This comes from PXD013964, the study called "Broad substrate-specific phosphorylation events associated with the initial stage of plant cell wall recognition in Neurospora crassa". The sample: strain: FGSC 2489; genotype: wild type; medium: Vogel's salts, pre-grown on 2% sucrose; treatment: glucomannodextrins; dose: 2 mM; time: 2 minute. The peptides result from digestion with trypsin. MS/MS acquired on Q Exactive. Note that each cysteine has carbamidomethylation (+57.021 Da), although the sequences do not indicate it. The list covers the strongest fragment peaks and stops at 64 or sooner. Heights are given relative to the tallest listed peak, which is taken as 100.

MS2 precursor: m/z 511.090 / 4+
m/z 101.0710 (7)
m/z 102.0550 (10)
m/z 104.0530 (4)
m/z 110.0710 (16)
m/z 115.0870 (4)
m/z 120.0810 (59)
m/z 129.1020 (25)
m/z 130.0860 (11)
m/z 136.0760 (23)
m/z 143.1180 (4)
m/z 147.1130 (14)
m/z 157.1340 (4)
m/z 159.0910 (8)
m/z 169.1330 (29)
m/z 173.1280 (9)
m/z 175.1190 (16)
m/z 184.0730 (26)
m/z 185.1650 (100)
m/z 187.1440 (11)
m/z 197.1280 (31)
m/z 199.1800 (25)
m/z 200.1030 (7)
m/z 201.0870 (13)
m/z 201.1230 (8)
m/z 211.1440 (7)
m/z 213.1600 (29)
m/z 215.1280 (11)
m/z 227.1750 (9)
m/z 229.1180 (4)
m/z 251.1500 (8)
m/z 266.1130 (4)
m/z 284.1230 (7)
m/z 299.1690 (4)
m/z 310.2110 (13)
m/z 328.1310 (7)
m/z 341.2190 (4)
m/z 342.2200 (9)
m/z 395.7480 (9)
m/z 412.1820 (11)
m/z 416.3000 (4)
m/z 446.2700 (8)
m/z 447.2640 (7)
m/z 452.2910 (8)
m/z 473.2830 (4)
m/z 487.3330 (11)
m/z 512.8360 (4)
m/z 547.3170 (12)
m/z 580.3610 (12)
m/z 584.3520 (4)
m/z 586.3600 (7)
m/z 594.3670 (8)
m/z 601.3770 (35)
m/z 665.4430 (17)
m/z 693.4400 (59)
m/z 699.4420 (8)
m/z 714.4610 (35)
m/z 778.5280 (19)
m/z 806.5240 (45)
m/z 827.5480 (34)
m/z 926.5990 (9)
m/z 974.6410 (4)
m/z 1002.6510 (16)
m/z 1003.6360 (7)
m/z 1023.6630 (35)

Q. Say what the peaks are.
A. {"147.1130": "y1", "416.3000": "y3", "487.3330": "y4", "601.3770": "y5", "714.4610": "y6", "827.5480": "y7", "1023.6630": "y9", "213.1600": "b2", "693.4400": "b7", "806.5240": "b8", "129.1020": "y1-H2O", "130.0860": "y1-NH3", "584.3520": "y5-NH3", "185.1650": "a2", "665.4430": "a7", "778.5280": "a8", "169.1330": "int(PV-CO)", "197.1280": "int(PV)", "199.1800": "int(II-CO)", "211.1440": "int(PL)", "227.1750": "int(II)", "299.1690": "int(LNA)", "310.2110": "int(PLV)", "341.2190": "int(ILN)"}

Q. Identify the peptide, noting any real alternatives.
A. VIIGGRPLVIPVILNALRK [very high]

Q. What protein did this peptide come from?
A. Proteasome activator subunit 4 (NCU05620, V5IN29), residues 1115 to 1133.

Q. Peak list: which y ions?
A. y1, y3, y4, y5, y6, y7 and y9.